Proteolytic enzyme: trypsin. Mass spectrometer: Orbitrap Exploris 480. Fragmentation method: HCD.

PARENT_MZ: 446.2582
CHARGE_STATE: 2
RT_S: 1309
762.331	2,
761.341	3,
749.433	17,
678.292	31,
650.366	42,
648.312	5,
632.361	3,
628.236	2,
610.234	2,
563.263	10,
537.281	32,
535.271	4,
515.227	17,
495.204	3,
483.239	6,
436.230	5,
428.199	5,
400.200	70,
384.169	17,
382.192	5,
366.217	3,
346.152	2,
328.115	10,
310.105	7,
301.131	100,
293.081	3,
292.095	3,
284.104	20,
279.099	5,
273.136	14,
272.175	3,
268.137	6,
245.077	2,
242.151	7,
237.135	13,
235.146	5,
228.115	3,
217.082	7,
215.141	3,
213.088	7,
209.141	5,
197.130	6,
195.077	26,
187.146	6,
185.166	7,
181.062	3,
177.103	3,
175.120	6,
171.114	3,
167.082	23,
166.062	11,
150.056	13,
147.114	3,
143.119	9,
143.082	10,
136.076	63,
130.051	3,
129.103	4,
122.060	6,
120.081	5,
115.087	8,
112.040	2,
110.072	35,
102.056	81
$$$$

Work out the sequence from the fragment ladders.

The uncharged mass of the precursor at m/z 446.2582 (2+) is 890.502 Da.

y-ion ladder, read starting at the C-terminus, from H2O plus a proton (19.018):
y1 175.120: +156.102 = R
y3 436.230: +261.110 = a gap consistent with F + N
y4 537.281: +101.051 = T
y5 650.366: +113.085 = L/I
y6 749.433: +99.067 = V
Subtracting the last y ion from MH+: 142.08 = maybe A + A

Reading from the N-terminal end, the b series starts at a proton (1.007):
b2 143.082: +142.075 = maybe A + A
b3 242.151: +99.069 = V

These singly charged ions give only part of the sequence: <142.075>VLT<261.110>R. L is written for L/I.

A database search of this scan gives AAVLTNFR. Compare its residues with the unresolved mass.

AA accounts for the 142.075 gap (calc. 142.074).
NF accounts for the 261.110 gap (calc. 261.111).
Whole peptide: calculated 890.497 Da, measured 890.502.

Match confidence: almost certain, 99%
Annotation:
ion	m/z
a_2	115.087
imm. F	120.081
b_2	143.082
y_1	175.120
b_3	242.151
y_6-H2O++	366.217
y_3	436.230
y_4	537.281
y_5-H2O	632.361
y_5	650.366
y_6	749.433